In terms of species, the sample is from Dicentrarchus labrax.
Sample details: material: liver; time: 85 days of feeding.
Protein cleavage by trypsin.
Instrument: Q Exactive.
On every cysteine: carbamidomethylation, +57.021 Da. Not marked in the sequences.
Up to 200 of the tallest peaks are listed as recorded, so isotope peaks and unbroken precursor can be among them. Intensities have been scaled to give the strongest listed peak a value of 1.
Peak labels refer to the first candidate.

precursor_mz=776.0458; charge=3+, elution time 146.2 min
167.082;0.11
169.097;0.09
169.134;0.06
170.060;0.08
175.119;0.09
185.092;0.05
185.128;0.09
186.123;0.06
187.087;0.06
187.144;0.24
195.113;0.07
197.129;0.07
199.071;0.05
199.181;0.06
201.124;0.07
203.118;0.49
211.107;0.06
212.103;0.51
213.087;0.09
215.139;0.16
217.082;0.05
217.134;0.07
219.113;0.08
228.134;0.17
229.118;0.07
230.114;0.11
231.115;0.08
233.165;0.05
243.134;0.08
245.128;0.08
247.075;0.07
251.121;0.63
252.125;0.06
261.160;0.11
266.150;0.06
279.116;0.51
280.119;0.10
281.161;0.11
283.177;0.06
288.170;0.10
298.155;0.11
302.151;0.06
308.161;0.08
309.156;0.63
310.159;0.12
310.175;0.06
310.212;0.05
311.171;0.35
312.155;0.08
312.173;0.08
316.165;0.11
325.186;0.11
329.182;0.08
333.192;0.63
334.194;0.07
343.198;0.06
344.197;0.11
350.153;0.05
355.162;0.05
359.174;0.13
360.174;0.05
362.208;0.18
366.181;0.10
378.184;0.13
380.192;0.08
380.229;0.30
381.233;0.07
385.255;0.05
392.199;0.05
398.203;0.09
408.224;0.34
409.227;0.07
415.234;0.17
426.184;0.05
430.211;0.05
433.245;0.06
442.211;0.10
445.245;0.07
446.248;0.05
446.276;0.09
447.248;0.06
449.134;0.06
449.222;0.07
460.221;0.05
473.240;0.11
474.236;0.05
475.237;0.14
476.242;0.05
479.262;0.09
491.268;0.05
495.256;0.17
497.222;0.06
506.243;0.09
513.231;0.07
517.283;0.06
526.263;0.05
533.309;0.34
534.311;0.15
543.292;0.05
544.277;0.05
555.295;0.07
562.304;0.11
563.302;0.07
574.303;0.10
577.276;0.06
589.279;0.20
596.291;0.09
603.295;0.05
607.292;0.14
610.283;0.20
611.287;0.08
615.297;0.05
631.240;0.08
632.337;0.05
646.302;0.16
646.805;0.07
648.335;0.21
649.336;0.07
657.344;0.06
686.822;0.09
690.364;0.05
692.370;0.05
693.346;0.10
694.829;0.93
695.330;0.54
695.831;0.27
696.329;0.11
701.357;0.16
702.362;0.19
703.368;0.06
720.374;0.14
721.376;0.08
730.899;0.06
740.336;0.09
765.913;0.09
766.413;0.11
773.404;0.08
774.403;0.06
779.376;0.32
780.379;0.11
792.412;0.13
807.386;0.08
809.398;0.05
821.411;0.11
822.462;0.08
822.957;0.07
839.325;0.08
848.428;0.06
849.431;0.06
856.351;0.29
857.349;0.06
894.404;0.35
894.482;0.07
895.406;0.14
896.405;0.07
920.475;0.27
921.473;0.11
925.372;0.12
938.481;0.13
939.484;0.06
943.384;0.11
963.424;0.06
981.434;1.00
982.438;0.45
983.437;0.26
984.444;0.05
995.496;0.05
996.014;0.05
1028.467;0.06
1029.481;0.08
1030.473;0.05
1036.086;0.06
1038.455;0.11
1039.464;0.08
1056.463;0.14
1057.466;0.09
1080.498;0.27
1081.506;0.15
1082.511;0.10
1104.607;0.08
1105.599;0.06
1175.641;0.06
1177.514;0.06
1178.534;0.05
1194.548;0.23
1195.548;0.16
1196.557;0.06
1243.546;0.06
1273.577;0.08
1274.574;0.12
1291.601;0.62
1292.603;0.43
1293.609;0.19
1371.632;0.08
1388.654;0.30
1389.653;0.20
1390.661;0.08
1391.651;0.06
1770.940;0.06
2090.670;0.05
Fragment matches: 169.097 [int. AP] | 187.144 [int. TI-CO] | 195.113 [int. PP] | 197.129 [int. TI-H2O] | 201.124 [int. SL] | 212.103 [int. PN] | 215.139 [int. TI] | 219.113 [int. FA] | 228.134 [int. VQ] | 230.114 [int. QT] | 231.115 [int. MV] | 233.165 [int. IF-CO] | 247.075 [int. DM] | 251.121 [a_2] | 252.125 [a_2 iso1] | 261.160 [int. IF] | 266.150 [int. APP] | 279.116 [b_2] | 280.119 [b_2 iso1] | 309.156 [int. PPN] | 310.159 [int. PPN iso1] | 311.171 [int. PNV] | 312.173 [int. PNV iso1] | 316.165 [y_2-NH3] | 325.186 [int. QTI-H2O] | 329.182 [int. VQT] | 333.192 [y_2] | 334.194 [y_2 iso1] | 343.198 [int. QTI] | 344.197 [int. TIF-H2O] | 359.174 [int. MVQ] | 360.174 [int. MVQ iso1] | 362.208 [int. TIF] | 378.184 [b_3] | 380.192 [int. APPN] | 398.203 [int. PNVS] | 408.224 [int. PPNV] | 409.227 [int. PPNV iso1] | 433.245 [int. TIFA] | 446.276 [y_3] | 449.134 [int. SDMD] | 460.221 [int. MVQT] | 495.256 [int. PPNVS] | 506.243 [b_4] | 513.231 [int. PNVSD] | 533.309 [y_4] | 534.311 [y_4 iso1] | 589.279 [b_5-H2O] | 607.292 [b_5] | 610.283 [int. PPNVSD] | 611.287 [int. PPNVSD iso1] | 646.302 [y_11++] | 646.805 [y_11++ iso1] | 648.335 [y_5] | 649.336 [y_5 iso1] | 694.829 [y_12++] | 695.330 [y_12++ iso1] | 695.831 [y_12++ iso2] | 696.329 [y_12++ iso3] | 702.362 [b_6-H2O] | 703.368 [b_6-H2O iso1] | 720.374 [b_6] | 721.376 [b_6 iso1] | 779.376 [y_6] | 780.379 [y_6 iso1] | 894.404 [y_7] | 895.406 [y_7 iso1] | 896.405 [y_7 iso2] | 920.475 [b_8-H2O] | 921.473 [b_8-H2O iso1] | 938.481 [b_8] | 939.484 [b_8 iso1] | 963.424 [y_8-H2O] | 981.434 [y_8] | 982.438 [y_8 iso1] | 983.437 [y_8 iso2] | 984.444 [y_8 iso3] | 1080.498 [y_9] | 1081.506 [y_9 iso1] | 1082.511 [y_9 iso2] | 1177.514 [y_10-NH3] | 1194.548 [y_10] | 1195.548 [y_10 iso1] | 1196.557 [y_10 iso2] | 1273.577 [y_11-H2O] | 1274.574 [y_11-NH3] | 1291.601 [y_11] | 1292.603 [y_11 iso1] | 1293.609 [y_11 iso2] | 1371.632 [y_12-NH3] | 1388.654 [y_12] | 1389.653 [y_12 iso1] | 1390.661 [y_12 iso2]
Call: FMVQTIFAPPNVSDMDSLWK (firm, 99%)
Chemical formula: C107H160N24O30S2; Calculated monoisotopic mass: 2325.1174 Da; Intensity explained: 67%; Bond coverage: 16 of 19; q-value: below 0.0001; Protein: Vesicle-associated membrane protein-associated protein A (VAPA, A0A8P4G5P0); Protein's organism: Dicentrarchus labrax; Neutral mass: 2325.116 Da